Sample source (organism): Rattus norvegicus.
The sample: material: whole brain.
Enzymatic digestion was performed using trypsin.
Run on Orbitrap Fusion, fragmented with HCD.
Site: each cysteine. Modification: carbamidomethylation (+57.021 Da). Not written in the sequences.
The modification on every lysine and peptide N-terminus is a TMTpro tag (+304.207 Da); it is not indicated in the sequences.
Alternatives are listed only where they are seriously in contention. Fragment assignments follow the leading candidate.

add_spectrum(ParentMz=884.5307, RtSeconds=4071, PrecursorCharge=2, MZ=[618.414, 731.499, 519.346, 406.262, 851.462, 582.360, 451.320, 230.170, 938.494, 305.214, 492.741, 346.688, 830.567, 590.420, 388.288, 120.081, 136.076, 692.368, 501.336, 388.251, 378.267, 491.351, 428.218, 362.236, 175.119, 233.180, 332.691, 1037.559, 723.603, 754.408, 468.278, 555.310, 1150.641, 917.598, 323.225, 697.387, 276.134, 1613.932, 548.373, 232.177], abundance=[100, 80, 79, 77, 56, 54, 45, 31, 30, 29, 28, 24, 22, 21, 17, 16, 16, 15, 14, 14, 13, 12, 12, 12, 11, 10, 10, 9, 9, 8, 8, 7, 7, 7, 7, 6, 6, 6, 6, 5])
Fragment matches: y1 (451.32); y2 (582.36); y3 (697.39); y4 (754.41); y5 (851.46); y6 (938.49); y7 (1037.56); y8 (1150.64); b1 (406.26); b2 (519.35); b3 (618.41); b4 (731.50); b5 (830.57); b6 (917.60); b2-H2O (501.34); a1 (378.27); a2 (491.35); a3 (590.42); whole tag (305.21)
Peptide call: TLVLVSPGDMK
Conf.: 0.99
Elemental formula: C67[13C]14H140N14[15N]4O22S; Calculated monoisotopic mass: 1767.0461 Da; Mass error: +0.4 ppm